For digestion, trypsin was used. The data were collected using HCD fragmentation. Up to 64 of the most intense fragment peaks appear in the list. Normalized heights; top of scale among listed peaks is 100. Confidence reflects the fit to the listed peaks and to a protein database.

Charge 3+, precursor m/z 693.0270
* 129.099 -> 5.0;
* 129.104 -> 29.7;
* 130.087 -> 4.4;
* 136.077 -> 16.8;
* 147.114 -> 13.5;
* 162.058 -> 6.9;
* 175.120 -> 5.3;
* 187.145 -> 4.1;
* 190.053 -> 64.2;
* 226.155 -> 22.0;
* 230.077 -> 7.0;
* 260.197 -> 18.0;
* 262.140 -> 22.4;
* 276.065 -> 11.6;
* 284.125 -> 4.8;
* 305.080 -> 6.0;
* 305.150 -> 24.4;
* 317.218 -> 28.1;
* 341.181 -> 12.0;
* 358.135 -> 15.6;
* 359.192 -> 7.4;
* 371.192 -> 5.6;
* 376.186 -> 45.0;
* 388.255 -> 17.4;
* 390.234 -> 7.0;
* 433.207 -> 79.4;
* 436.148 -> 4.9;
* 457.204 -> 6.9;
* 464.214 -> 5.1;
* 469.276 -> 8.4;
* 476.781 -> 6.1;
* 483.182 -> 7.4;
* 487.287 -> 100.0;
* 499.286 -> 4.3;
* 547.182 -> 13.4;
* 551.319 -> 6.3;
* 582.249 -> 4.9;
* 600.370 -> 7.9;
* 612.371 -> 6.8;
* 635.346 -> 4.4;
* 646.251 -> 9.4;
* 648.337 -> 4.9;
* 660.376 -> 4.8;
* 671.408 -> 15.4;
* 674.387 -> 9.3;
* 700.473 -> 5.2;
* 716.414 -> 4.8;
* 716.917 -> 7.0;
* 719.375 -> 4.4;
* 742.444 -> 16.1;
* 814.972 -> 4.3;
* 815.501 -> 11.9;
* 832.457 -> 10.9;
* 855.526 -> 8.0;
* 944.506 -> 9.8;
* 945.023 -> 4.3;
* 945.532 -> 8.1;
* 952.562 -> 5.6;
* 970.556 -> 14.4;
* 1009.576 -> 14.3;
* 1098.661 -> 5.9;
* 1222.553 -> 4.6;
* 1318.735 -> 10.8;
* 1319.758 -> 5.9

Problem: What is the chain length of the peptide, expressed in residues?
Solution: 18 residues in total.

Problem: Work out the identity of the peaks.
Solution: y1 +K (147.114), y2 +D (262.140), y3 +K (390.234), y4 +P (487.287), y5 +I (600.370), y6 +A (671.408), y7 +A (742.444), y8 +L (855.526), y9 +D (970.556), y10 +K (1098.661), y12 +GY (1318.735), y13(2+) +L (716.414), y17(2+) (944.506), b1 +(+42.01)-M(+15.99) (190.053), b2 +D (305.080), b4 +NQ (547.182), b5 +V (646.251), b10 (1222.553), y1-18 (129.104), y1-17 (130.087), y4-18 (469.276), y9-18(2+) (476.781), b4-64 (483.182), b5-64 (582.249), a1 (162.058), int. PK (226.155), int. DN (230.077), int. PKD (341.181), int. DNQ (358.135), int. DLAA (371.192), int. DNQV (457.204), int. GYKD (464.214), Imm-Y (136.077), y13(2+) M+1 (716.917)

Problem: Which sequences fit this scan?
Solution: (+42.01)-M(+15.99)DNQVLGYKDLAAIPKDK (very high)

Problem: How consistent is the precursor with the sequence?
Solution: Calculated m/z 693.0260 implies an error of +1.5 ppm.